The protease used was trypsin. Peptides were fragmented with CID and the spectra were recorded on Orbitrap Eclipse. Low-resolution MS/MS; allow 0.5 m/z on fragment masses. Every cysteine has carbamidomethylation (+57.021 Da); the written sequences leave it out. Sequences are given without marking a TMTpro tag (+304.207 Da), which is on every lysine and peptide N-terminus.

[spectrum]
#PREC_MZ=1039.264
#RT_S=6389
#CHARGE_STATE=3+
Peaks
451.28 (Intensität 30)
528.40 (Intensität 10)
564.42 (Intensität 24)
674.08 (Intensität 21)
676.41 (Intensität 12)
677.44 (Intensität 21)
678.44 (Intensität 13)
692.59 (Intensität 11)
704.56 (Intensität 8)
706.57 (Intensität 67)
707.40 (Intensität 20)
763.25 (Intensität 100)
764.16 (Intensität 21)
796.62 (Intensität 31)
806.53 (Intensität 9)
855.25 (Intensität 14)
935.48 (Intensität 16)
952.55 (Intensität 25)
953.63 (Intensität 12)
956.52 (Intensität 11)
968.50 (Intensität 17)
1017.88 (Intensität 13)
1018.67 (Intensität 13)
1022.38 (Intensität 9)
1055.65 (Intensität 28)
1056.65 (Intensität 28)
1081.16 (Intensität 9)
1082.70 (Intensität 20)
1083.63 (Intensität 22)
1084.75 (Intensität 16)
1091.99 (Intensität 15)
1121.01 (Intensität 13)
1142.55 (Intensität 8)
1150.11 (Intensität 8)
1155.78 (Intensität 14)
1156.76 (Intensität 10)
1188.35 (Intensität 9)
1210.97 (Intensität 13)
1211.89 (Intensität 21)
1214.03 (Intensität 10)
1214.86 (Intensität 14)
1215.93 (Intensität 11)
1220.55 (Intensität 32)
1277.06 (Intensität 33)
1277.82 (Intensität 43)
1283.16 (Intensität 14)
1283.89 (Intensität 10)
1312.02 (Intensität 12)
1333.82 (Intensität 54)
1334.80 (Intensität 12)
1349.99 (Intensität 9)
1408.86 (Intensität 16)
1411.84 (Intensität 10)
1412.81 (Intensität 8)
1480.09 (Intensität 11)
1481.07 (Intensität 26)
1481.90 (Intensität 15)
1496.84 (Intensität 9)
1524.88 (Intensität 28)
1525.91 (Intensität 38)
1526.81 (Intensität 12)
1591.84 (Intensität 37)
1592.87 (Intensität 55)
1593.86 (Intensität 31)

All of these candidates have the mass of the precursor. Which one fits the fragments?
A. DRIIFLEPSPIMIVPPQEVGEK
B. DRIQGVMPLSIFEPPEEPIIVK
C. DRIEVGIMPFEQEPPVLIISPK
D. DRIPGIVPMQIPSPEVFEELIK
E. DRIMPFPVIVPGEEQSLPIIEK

D.

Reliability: firm, 99%
Peak assignments: 763.25: b11^2+; 706.57: b10^2+; 1591.84: y11; 1277.06: b20^2+; 1220.55: b19^2+; 796.62: y11^2+; 451.28: y1; 1524.88: b11; 1055.65: b7; 564.42: y2; 677.44: y3; 1082.70: y6; 968.50: b15^2+; 935.48: y5; 855.25: b13^2+; 1155.78: b18^2+; 1017.88: b16^2+; 956.52: b6; 1411.84: b10; 528.40: b7^2+; 1214.03: y19^2+; 806.53: y4; 1412.81: b10 isotope; 704.56: y9^2+